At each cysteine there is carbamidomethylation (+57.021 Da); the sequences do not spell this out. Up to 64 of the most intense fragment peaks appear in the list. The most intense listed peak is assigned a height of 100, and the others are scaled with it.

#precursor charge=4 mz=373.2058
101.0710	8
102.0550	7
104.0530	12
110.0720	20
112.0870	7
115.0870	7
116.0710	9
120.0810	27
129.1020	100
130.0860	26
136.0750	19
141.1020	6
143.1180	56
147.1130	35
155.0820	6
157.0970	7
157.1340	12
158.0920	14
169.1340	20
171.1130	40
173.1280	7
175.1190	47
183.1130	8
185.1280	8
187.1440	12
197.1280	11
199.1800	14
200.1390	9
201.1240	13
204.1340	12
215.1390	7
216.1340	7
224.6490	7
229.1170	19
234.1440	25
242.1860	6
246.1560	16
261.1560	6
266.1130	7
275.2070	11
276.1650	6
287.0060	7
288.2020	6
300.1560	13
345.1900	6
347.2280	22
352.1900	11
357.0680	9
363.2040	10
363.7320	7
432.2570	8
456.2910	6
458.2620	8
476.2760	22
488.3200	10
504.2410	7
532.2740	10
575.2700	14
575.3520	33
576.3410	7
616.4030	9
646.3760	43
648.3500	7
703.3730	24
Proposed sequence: KAYIDPVKAEEAR
P(correct): 99%
Modifications: none
Monoisotopic mass: 1488.7936 Da
Share of listed intensity explained: 19%
Bond coverage: 6 of 12
From protein: Heat shock protein STI1 (NCU00714, Q7SET2)
Residues: 378-390
Taxon: Neurospora crassa
Measured neutral mass: 1488.794 Da
Order taken from the database: K1-A2, I4-V7, K8-A9
Annotated peaks:
101.0710	8 (none)
102.0550	7 (E immonium)
104.0530	12 (none)
110.0720	20 (none)
112.0870	7 (R-NH3 immonium)
115.0870	7 (none)
116.0710	9 (none)
120.0810	27 (none)
129.1020	100 (none)
130.0860	26 (none)
136.0750	19 (Y immonium)
141.1020	6 (none)
143.1180	56 (none)
147.1130	35 (none)
155.0820	6 (none)
157.0970	7 (none)
157.1340	12 (none)
158.0920	14 (y1-NH3)
169.1340	20 (none)
171.1130	40 (none)
173.1280	7 (none)
175.1190	47 (y1)
183.1130	8 (b2-NH3)
185.1280	8 (none)
187.1440	12 (none)
197.1280	11 (none)
199.1800	14 (none)
200.1390	9 (b2)
201.1240	13 (none)
204.1340	12 (none)
215.1390	7 (none)
216.1340	7 (none)
224.6490	7 (none)
229.1170	19 (none)
234.1440	25 (none)
242.1860	6 (none)
246.1560	16 (y2)
261.1560	6 (none)
266.1130	7 (none)
275.2070	11 (none)
276.1650	6 (none)
287.0060	7 (none)
288.2020	6 (none)
300.1560	13 (none)
345.1900	6 (b3-H2O)
347.2280	22 (none)
352.1900	11 (y6^2+)
357.0680	9 (none)
363.2040	10 (b3)
363.7320	7 (none)
432.2570	8 (none)
456.2910	6 (none)
458.2620	8 (none)
476.2760	22 (none)
488.3200	10 (none)
504.2410	7 (y4)
532.2740	10 (none)
575.2700	14 (none)
575.3520	33 (none)
576.3410	7 (none)
616.4030	9 (none)
646.3760	43 (none)
648.3500	7 (none)
703.3730	24 (y6)

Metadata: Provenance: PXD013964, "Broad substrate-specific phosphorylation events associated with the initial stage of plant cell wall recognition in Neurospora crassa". The sample was taken from Neurospora crassa. Recorded for this sample: strain: FGSC 2489; genotype: wild type; medium: Vogel's salts, pre-grown on 2% sucrose; treatment: glucomannodextrins; dose: 2 mM; time: 2 minute. The digest was prepared with trypsin. Acquisition was done on Q Exactive.